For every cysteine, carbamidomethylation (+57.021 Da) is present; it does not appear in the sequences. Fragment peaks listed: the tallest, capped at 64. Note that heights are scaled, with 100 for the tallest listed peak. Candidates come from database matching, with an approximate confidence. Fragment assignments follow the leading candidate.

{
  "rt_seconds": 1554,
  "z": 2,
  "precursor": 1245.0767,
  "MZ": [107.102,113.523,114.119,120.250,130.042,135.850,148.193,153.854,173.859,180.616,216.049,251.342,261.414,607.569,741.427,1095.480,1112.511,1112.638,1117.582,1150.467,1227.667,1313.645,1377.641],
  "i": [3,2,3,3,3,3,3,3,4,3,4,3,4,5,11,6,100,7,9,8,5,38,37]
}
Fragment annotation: y12 at 1377.641, b10 at 1112.511, b10-NH3 at 1095.480
Best candidate: SYM(ox)NSVLEATGDKLSSHEDVYK - 60%

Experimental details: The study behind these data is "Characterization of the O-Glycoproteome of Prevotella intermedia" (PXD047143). organism=Prevotella intermedia ATCC 25611 = DSM 20706. The sample: strain: ATCC 25611. The protein sample was treated with trypsin for digestion. Instrument | Orbitrap Fusion Lumos.